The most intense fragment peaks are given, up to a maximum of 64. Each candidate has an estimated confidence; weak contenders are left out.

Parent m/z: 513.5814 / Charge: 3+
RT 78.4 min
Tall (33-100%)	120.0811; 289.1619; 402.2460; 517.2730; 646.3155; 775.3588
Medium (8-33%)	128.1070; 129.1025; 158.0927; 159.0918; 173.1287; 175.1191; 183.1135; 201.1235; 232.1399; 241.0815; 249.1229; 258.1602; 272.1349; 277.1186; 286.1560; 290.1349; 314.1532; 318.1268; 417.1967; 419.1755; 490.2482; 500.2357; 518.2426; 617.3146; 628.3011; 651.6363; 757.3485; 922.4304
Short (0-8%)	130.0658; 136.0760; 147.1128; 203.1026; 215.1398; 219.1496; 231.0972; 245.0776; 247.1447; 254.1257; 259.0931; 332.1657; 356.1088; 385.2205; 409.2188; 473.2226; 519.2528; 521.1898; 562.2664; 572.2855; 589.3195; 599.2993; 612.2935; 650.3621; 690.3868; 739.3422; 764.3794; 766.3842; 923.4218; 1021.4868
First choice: VTMWVFEEDIGGR (prob. 99%)
Mods: none; Calculated mass: 1537.7235 Da; Intensity explained: 87%; Cleavages seen: 11 of 12; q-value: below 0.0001
Peak labels: {"120.0811": "imm(F)", "158.0927": "y1-NH3", "159.0918": "imm(W)", "173.1287": "a2", "175.1191": "y1", "183.1135": "b2-H2O", "201.1235": "b2", "219.1496": "internal VF-CO", "231.0972": "internal EE-CO", "232.1399": "y2", "241.0815": "internal EE-H2O", "245.0776": "internal ED", "247.1447": "internal VF", "249.1229": "internal FE-CO", "258.1602": "internal WV-CO", "259.0931": "internal EE", "272.1349": "y3-NH3", "277.1186": "internal FE", "286.1560": "internal WV", "289.1619": "y3", "290.1349": "internal MW-CO", "314.1532": "b3-H2O", "318.1268": "internal MW", "332.1657": "b3", "385.2205": "y4-NH3", "402.2460": "y4", "417.1967": "internal MWV", "419.1755": "internal TMW", "490.2482": "a4", "500.2357": "b4-H2O", "517.2730": "y5", "518.2426": "b4", "521.1898": "internal FEED", "562.2664": "internal WVFE", "589.3195": "a5", "599.2993": "b5-H2O", "617.3146": "b5", "628.3011": "y6-H2O", "646.3155": "y6", "757.3485": "y7-H2O", "764.3794": "b6", "775.3588": "y7", "922.4304": "y8", "1021.4868": "y9"}

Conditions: Origin (species): Mus musculus. Proteins were proteolysed with trypsin. MS/MS on Q Exactive HF, fragmentation by HCD.